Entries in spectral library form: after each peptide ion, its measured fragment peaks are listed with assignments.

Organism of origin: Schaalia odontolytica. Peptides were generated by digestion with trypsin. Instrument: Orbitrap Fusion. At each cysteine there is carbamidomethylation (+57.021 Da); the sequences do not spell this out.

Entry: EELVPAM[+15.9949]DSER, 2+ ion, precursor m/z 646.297
BEGIN PEAKS
132.102:1.9
136.075:1.2
145.097:1.7
173.092:8.6
175.119:2.5 (y1+)
185.128:1.6
185.164:2.1
201.123:2.0
205.096:1.9
229.118:3.2
231.097:2.8 (a2+)
231.170:3.2
241.082:2.2 (b2-H2O+)
243.134:8.6 (internal EL)
259.092:15.7 (b2+)
272.160:8.1
276.133:1.4
286.175:7.5
300.156:1.4
325.187:1.2
326.170:3.0
330.166:1.7
342.202:6.6 (internal ELV)
343.198:4.3
354.165:8.0 (b3-H2O+)
360.212:1.5
371.232:3.0
372.175:13.9 (b3+)
379.178:1.4
383.193:4.6
387.224:2.8
391.194:2.3 (y3+)
397.203:3.2
401.201:5.4
415.217:18.4
424.255:1.6
425.239:2.0
442.266:1.7
443.250:2.2
469.268:1.6
481.300:1.6
482.260:1.8
486.294:2.6
496.276:3.9
514.288:7.0
628.333:1.3
628.363:1.9
653.260:1.7 (y5+)
724.294:2.3 (y6+)
730.333:1.5
757.346:51.7 (y7-CH4SO+)
786.329:1.8
821.345:100.0 (y7+)
856.415:3.5 (y8-CH4SO+)
914.373:4.4
915.359:2.5
916.372:4.5
920.408:6.8 (y8+)
969.500:2.4 (y9-CH4SO+)
973.583:5.4
1033.499:5.2 (y9+)
1045.554:1.5
1100.496:1.7
1292.702:2.1
END PEAKS
Assignment confidence: 99%